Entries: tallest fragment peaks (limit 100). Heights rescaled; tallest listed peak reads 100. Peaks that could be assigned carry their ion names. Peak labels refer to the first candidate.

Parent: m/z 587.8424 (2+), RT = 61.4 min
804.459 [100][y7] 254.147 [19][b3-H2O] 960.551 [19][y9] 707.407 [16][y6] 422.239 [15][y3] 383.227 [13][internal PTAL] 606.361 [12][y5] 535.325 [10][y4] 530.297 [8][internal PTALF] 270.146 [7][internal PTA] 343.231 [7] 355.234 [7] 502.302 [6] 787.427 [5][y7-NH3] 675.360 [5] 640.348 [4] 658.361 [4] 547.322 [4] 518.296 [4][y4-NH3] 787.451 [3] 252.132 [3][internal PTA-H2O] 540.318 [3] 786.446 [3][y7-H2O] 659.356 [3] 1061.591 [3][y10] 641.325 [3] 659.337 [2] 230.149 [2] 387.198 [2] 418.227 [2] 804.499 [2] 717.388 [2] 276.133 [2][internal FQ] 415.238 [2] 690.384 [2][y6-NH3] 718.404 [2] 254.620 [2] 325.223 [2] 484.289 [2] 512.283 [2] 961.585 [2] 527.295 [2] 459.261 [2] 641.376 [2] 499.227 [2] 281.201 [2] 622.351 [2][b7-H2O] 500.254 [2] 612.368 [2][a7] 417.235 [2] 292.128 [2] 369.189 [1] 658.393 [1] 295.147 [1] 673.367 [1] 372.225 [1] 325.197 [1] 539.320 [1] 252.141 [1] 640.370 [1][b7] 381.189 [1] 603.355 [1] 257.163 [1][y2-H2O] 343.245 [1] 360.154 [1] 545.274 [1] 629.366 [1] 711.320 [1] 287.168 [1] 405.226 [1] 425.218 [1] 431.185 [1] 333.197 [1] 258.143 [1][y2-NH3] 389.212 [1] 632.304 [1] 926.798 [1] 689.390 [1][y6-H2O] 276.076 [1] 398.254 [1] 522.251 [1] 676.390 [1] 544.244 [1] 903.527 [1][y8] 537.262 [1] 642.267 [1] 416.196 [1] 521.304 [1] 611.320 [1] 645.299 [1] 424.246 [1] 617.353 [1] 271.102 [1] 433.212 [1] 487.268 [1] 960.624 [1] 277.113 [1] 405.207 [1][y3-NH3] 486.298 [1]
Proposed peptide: LTGVPTALFQK - very high
Formula: C55H91N13O15; Calculated mass: 1173.6758 Da; Precursor error: -4.7 ppm; Bonds covered: 8 of 10; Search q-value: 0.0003; Precursor neutral mass: 1173.670 Da; Residues whose order the peaks leave open: F9-K11

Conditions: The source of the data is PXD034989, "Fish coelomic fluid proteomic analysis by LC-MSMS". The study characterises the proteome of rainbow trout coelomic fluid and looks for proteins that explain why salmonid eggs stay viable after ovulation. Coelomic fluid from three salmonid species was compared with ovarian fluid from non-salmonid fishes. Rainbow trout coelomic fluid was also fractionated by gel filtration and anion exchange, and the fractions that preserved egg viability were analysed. The peptides come from proteins digested with trypsin. Source instrument: timsTOF Pro.